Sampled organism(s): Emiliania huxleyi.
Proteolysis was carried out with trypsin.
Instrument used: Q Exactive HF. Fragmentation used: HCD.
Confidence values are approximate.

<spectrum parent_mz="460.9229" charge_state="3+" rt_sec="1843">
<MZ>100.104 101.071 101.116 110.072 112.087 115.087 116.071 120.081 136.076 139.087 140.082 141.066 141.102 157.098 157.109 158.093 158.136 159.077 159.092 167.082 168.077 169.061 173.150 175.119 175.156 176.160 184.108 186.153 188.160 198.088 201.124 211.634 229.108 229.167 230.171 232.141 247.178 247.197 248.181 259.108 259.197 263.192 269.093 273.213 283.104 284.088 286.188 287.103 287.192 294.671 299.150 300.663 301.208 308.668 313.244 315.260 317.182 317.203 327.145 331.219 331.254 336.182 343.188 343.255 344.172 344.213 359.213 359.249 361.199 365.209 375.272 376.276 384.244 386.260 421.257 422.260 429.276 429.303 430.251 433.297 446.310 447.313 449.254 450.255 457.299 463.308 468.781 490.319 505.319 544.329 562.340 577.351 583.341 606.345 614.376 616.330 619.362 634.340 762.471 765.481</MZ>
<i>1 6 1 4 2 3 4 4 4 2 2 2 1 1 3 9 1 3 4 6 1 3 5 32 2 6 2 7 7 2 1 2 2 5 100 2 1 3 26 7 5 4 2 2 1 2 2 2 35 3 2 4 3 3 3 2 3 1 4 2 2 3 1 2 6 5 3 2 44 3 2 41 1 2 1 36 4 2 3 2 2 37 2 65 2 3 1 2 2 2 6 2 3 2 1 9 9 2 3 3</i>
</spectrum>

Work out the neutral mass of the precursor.
Evaluating 3 × (m/z − 1.00728) gives 1379.747 Da.

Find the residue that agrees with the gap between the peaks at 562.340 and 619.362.
They sit 57.022 apart, and that matches glycine (G) (residue mass 57.021).

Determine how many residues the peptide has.
9 residues long.

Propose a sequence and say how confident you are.
[+229.1629]-GYPSQGDAK[+229.1629] (secure, 99%)

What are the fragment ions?
230.171 -> tag ion; 450.255 -> b2; 376.276 -> y1; 447.313 -> y2; 422.260 -> a2; 287.192 -> b1; 616.330 -> b4-H2O; 619.362 -> y4; 101.071 -> immonium Q; 562.340 -> y3; 259.197 -> a1; 136.076 -> immonium Y; 365.209 -> y5-H2O++; 634.340 -> b4; 606.345 -> a4; 544.329 -> y3-H2O; 359.249 -> y1-NH3; 429.303 -> y2-H2O

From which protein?
3'-phosphoadenosine 5'-phosphosulfate reductase (PAPR, R1F9I6), residues 247 to 255 (shared; other genes: 1).